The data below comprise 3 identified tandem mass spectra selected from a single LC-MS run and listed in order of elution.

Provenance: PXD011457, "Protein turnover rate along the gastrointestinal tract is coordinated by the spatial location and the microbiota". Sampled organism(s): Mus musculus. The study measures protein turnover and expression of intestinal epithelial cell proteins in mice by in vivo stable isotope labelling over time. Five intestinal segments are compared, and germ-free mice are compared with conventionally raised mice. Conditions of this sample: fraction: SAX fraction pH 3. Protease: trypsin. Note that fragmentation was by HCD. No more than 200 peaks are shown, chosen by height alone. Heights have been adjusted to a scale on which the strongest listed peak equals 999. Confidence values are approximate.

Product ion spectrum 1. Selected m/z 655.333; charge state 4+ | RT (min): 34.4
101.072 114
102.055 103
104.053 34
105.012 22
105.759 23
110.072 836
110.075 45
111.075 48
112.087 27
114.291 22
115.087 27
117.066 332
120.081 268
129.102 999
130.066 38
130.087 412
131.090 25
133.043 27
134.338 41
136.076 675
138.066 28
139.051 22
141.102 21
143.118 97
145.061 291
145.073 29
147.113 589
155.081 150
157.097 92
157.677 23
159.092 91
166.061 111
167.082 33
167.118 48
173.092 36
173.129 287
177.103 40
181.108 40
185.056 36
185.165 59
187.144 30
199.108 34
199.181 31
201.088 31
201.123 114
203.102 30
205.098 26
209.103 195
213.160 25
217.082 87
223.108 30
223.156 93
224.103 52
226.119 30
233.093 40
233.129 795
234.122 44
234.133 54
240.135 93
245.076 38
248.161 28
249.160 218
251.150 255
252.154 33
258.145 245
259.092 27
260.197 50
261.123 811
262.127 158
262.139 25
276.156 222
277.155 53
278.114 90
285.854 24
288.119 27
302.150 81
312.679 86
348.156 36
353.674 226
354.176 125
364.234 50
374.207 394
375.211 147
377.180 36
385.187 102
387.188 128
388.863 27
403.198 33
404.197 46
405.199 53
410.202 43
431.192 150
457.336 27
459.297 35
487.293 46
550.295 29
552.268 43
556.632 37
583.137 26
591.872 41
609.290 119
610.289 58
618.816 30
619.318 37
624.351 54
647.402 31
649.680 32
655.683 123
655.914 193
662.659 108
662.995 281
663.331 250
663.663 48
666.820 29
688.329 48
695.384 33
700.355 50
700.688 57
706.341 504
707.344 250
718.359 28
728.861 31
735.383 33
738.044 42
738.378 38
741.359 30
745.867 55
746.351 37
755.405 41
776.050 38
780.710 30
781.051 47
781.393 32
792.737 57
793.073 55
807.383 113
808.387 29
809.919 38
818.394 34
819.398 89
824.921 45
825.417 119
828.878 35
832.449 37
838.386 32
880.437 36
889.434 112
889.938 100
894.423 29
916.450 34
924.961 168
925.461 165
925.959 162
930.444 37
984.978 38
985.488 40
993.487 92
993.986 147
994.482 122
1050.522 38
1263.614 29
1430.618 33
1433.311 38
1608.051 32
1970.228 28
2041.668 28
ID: GSPYIIHAEGNERGTKVTPGFEEK with an M+2 precursor, near certain
Theoretical neutral mass: 2615.2980 Da; Cleavages seen: 14 of 23; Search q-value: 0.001; Source protein: Malonate--CoA ligase ACSF3, mitochondrial (Acsf3, Q3URE1); Location: 396-419; Protein's organism: Mus musculus
Fragment assignments:
147.113  y1+
276.156  y2+
405.199  y3+
203.102  y3++
552.268  y4+
609.290  y5+
706.341  y6+
353.674  y6++
807.383  y7+
404.197  y7++
824.921  y15++
889.434  y16++
924.961  y17++
993.487  y18++
662.659  y18+++
700.355  y19+++
618.816  y22++++
145.061  b2+
741.359  b14++
738.044  b21+++
781.051  b22+++
129.102  y1-H2O+
130.087  y1-NH3+
258.145  y2-H2O+
130.066  y2-NH3++
387.188  y3-H2O+
688.329  y6-H2O+
880.437  y16-H2O++
916.450  y17-NH3++
984.978  y18-NH3++
224.103  b3-H2O+
117.066  a2+
155.081  internal-PG
173.092  internal-AE-CO
173.129  internal-VT-CO
177.103  internal-GF-CO
181.108  internal-HA-CO
199.108  internal-TP
201.088  internal-AE
201.123  internal-VT
205.098  internal-GF
209.103  internal-HA
223.156  internal-IH-CO
233.129  internal-PY-CO
249.160  internal-YI-CO
251.150  internal-IH
259.092  internal-EE
261.123  internal-PY
277.155  internal-YI
302.150  internal-PGF
348.156  internal-SPY
364.234  internal-IIH
374.207  internal-PYI
403.198  internal-TPGF
431.192  internal-PGFE
487.293  internal-PYII
624.351  internal-PYIIH
695.384  internal-PYIIHA
102.055  immonium E
110.072  immonium H
112.087  immonium R-NH3
120.081  immonium F
136.076  immonium Y
111.075  immonium H M+1
131.090  y1-NH3+ M+1
234.133  internal-PY-CO M+1
252.154  internal-IH M+1
262.127  internal-PY M+1
354.176  y6++ M+1
375.211  internal-PYI M+1
610.289  y5+ M+1
662.995  y18+++ M+1
663.331  y18+++ M+2
663.663  y18+++ M+3
700.688  y19+++ M+1
707.344  y6+ M+1
738.378  b21+++ M+1
781.393  b22+++ M+1
808.387  y7+ M+1
825.417  y15++ M+1
889.938  y16++ M+1
925.461  y17++ M+1
925.959  y17++ M+2
985.488  y18-NH3++ M+1
993.986  y18++ M+1
994.482  y18++ M+2

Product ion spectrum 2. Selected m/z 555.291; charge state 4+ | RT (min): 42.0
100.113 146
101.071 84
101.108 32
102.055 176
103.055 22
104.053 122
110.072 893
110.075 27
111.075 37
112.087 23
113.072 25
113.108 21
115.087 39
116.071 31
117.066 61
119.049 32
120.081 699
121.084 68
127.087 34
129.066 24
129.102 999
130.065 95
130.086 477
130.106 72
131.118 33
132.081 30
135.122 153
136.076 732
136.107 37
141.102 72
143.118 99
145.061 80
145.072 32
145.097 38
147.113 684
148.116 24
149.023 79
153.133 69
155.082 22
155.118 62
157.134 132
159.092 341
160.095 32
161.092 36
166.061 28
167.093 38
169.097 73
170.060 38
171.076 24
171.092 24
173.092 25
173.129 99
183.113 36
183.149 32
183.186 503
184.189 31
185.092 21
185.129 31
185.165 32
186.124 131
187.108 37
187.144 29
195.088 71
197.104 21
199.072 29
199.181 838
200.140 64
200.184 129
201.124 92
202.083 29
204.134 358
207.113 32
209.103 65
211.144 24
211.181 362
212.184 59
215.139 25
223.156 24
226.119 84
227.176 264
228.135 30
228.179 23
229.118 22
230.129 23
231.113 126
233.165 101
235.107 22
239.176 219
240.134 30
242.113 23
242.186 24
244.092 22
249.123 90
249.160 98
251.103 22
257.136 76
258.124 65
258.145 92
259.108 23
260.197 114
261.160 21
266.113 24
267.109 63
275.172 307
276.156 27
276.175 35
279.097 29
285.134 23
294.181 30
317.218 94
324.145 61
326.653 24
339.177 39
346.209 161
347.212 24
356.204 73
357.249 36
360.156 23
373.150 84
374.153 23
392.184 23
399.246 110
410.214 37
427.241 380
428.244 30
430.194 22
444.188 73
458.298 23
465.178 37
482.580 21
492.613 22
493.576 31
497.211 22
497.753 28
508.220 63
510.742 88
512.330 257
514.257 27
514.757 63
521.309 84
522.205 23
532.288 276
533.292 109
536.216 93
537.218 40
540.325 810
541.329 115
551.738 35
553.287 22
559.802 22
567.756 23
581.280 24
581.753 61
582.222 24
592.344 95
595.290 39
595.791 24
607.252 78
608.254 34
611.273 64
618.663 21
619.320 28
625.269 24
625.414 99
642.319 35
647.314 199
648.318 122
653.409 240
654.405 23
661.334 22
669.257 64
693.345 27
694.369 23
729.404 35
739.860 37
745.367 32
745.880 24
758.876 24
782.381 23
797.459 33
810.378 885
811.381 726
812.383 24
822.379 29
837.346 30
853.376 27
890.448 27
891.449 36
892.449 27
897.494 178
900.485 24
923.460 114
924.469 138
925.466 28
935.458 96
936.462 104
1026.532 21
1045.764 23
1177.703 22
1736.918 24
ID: [+43.0058]-GRVALLSGGGSGHEPAHAGFIGK, very likely
Theoretical neutral mass: 2217.1403 Da; Cleavages seen: 15 of 22; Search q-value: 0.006; Source protein: Triokinase/FMN cyclase (Tkfc, Q8VC30); Location: 47-69; Protein's organism: Mus musculus
Fragment assignments:
147.113  y1+
204.134  y2+
317.218  y3+
521.309  y5+
261.160  y5++
592.344  y6+
729.404  y7+
897.494  y9+
1026.532  y10+
739.860  y16++
493.576  y16+++
257.136  b2+
356.204  b3+
427.241  b4+
540.325  b5+
653.409  b6+
797.459  b8+
661.334  b14++
129.102  y1-H2O+
130.086  y1-NH3+
186.124  y2-H2O+
187.108  y2-NH3+
923.460  y20-NH3++
339.177  b3-NH3+
410.214  b4-NH3+
399.246  a4+
512.330  a5+
625.414  a6+
202.083  internal-SGG
240.134  internal-LSG-H2O
258.145  internal-LSG
581.280  internal-PAHAGF
101.108  immonium K
102.055  immonium E
110.072  immonium H
112.087  immonium R-NH3
120.081  immonium F
111.075  immonium H M+1
121.084  immonium F M+1
130.106  y1-H2O+ M+1
148.116  y1+ M+1
428.244  b4+ M+1
541.329  b5+ M+1

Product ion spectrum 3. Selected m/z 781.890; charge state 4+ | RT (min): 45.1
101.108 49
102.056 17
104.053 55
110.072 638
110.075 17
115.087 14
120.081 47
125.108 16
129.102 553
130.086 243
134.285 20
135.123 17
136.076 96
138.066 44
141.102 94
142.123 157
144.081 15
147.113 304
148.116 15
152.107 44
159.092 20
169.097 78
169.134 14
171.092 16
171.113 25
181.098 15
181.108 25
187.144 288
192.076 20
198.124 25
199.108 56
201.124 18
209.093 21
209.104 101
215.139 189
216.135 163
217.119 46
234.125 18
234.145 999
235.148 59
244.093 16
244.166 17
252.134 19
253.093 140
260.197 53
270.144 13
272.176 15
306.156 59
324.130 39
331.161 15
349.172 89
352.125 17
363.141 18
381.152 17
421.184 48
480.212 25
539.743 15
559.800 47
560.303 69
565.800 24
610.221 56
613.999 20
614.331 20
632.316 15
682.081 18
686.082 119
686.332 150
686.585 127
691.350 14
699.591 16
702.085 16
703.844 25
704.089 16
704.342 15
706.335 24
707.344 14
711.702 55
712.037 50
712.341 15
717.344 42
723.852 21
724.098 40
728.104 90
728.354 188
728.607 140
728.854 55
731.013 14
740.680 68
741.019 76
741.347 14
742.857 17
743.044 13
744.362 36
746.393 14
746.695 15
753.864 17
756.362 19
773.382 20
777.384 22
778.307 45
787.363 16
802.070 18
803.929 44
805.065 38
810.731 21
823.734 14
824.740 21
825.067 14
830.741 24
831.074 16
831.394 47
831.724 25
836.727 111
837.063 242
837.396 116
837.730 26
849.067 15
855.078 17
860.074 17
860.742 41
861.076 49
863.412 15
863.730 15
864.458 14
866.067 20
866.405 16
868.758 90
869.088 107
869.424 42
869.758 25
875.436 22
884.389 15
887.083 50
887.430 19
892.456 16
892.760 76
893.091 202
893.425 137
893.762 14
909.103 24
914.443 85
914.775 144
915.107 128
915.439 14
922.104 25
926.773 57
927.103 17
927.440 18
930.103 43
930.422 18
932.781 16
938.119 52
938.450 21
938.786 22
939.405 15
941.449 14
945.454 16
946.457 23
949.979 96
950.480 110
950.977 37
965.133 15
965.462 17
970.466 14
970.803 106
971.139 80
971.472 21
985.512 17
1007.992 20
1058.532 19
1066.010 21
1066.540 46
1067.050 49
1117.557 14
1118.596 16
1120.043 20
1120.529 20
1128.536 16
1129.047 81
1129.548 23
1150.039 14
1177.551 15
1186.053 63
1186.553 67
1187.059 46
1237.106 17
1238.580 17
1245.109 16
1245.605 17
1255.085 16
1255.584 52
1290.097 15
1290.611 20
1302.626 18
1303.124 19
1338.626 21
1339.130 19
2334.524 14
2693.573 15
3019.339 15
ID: ITPAHDQNDYEVGQRHRLEAISIMDSK with an M+1 precursor, very likely
Theoretical neutral mass: 3122.5203 Da; Cleavages seen: 12 of 26; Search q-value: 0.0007; Source protein: Valine--tRNA ligase (Vars1, Q9Z1Q9); Location: 591-617; Protein's organism: Mus musculus
Fragment assignments:
147.113  y1+
234.145  y2+
349.172  y3+
480.212  y4+
864.458  y8+
613.999  y16+++
1066.540  y18++
1245.109  y21++
1302.626  y22++
868.758  y22+++
914.443  y23+++
938.119  y24+++
703.844  y24++++
970.466  y25+++
728.104  y25++++
215.139  b2+
129.102  y1-H2O+
130.086  y1-NH3+
216.135  y2-H2O+
217.119  y2-NH3+
331.161  y3-H2O+
187.144  a2+
777.384  prec-NH3++++
141.102  internal-PA-CO
169.097  internal-PA
171.113  internal-TP-CO
181.098  internal-TP-H2O
181.108  internal-AH-CO
199.108  internal-TP
201.124  internal-IS
209.104  internal-AH
244.093  internal-DQ
252.134  internal-TPA-H2O
253.093  internal-HD
270.144  internal-TPA
306.156  internal-PAH
324.130  internal-AHD
381.152  internal-HDQ
421.184  internal-PAHD
101.108  immonium K
102.056  immonium E
104.053  immonium M
110.072  immonium H
136.076  immonium Y
148.116  y1+ M+1
235.148  y2+ M+1
614.331  y16+++ M+1
704.089  y24++++ M+1
704.342  y24++++ M+2
728.354  y25++++ M+1
728.607  y25++++ M+2
728.854  y25++++ M+3
869.088  y22+++ M+1
869.424  y22+++ M+2
869.758  y22+++ M+3
914.775  y23+++ M+1
915.107  y23+++ M+2
915.439  y23+++ M+3
938.450  y24+++ M+1
938.786  y24+++ M+2
970.803  y25+++ M+1
971.139  y25+++ M+2
971.472  y25+++ M+3
1067.050  y18++ M+1
1245.605  y21++ M+1
1303.124  y22++ M+1